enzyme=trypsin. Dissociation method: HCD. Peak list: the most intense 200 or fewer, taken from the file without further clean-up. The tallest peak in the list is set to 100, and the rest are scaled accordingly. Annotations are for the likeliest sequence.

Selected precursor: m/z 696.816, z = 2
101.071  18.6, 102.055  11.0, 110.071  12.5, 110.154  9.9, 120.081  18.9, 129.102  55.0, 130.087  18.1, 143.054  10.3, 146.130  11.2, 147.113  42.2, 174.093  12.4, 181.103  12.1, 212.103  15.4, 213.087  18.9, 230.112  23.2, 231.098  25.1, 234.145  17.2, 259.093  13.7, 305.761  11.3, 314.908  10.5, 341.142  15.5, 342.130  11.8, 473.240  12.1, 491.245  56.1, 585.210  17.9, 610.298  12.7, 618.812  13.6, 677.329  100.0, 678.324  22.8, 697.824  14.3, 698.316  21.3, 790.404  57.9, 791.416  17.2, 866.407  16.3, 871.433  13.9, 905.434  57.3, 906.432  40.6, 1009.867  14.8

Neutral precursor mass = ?
Multiplying (m/z − 1.00728) by 2 gives a neutral mass of 1391.617 Da.

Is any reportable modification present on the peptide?
No modifications to list.

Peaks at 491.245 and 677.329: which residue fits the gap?
The gap comes to 186.084. The residue that fits is tryptophan (W), residue mass 186.079.

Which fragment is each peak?
- 677.33: y5
- 790.40: y6
- 905.43: y7
- 491.25: y4
- 129.10: y1-H2O
- 147.11: y1
- 906.43: y7 isotope
- 231.10: a2
- 230.11: internal TQ
- 101.07: imm(Q)
- 130.09: y1-NH3
- 585.21: b5-H2O
- 234.15: y2
- 212.10: internal TQ-H2O
- 259.09: b2
- 473.24: y4-H2O
- 342.13: b3-H2O
- 102.06: a1

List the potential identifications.
EETQDLWEQSK
Match probability: 0.99